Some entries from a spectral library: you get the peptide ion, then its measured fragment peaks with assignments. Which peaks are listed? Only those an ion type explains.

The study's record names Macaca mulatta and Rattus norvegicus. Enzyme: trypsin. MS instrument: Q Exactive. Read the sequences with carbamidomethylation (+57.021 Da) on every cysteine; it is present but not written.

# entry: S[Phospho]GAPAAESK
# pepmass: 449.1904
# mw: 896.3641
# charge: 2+
peak_mz	norm. int.	assignment
70.066	46.4	imm. P
84.045	7.9	imm. E-H2O
84.081	59.9	imm. K-NH3
102.055	10.0	imm. E
127.050	4.3	b2-H3PO4
129.102	100.0	y1-H2O
130.086	20.5	y1-NH3
147.112	37.6	y1
198.087	46.9	b3-H3PO4
225.026	7.1	b2
234.144	7.3	y2
240.135	16.6	internal APA
296.063	11.5	b3
301.660	20.0	y6^2
369.176	9.0	internal PAAE
434.226	7.7	y4
505.261	4.0	y5
584.306	8.2	y6-H2O
602.312	44.6	y6
How sure: confident

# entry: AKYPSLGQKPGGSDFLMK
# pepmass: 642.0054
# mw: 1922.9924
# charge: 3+
peak_mz	norm. int.	assignment
136.075	15.6	imm. Y
147.112	19.1	y1
157.097	6.2	internal PS-CO
167.081	5.9	internal PS-H2O
173.129	3.2	internal SL-CO
183.113	6.4	b2-NH3
185.092	13.0	internal PS
200.139	67.0	b2
201.123	3.5	internal SL
260.141	3.4	y2-H2O
261.122	3.1	y2-NH3
278.153	22.6	y2
299.170	3.9	internal LGQ
345.190	27.0	b3-H2O
363.202	54.3	b3
386.203	6.7	internal SLGQ
391.237	3.4	y3
414.163	12.7	internal PGGSD
476.233	6.8	y9^2
483.254	15.7	internal PSLGQ
538.305	19.5	y4
611.351	20.7	internal PSLGQK
732.876	14.9	y14^2
781.404	42.2	y15^2
797.385	3.4	y7
854.404	18.4	y8
862.934	15.2	y16^2
933.451	6.5	y9-H2O
951.458	100.0	y9
1079.547	11.3	y10
1264.635	10.9	y12
How sure: confident